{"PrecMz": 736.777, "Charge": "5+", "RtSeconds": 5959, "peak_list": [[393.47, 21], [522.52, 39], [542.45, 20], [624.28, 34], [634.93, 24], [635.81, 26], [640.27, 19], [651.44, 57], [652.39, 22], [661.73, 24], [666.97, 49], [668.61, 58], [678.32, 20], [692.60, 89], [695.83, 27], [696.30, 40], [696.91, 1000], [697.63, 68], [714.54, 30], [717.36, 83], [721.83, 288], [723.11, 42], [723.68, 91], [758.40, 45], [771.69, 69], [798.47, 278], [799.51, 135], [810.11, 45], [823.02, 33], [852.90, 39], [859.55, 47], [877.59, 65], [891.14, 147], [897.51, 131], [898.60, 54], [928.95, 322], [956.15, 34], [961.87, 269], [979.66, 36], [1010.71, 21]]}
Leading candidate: (tmtpro)-LM(ox)HPQPEDPAK(tmtpro)ESVQDENLVFEEFAR
Confidence: firm
Modifications: a TMTpro tag on the N-terminus, oxidation on M2 and a TMTpro tag on K11
Calculated monoisotopic mass: 3678.8485 Da
Cleavages seen: 5 of 25
Neutral mass: 3678.849 Da
Order not shown by the fragments: L1-D8, P9-N18, E22-R26
Peaks accounted for:
634.93,b8++
651.44,y5+
652.39,y5+ isotope
798.47,y6+
891.14,b18+++
897.51,y7+
898.60,y7+ isotope
928.95,b19+++
1010.71,y8+

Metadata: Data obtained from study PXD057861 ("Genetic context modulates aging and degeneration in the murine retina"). Biological source: Mus musculus. Cleavage enzyme: trypsin. Mass spectrometer: Orbitrap Eclipse. Fragmentation method: CID. Fragments were measured at unit resolution, so match them within 0.5 m/z.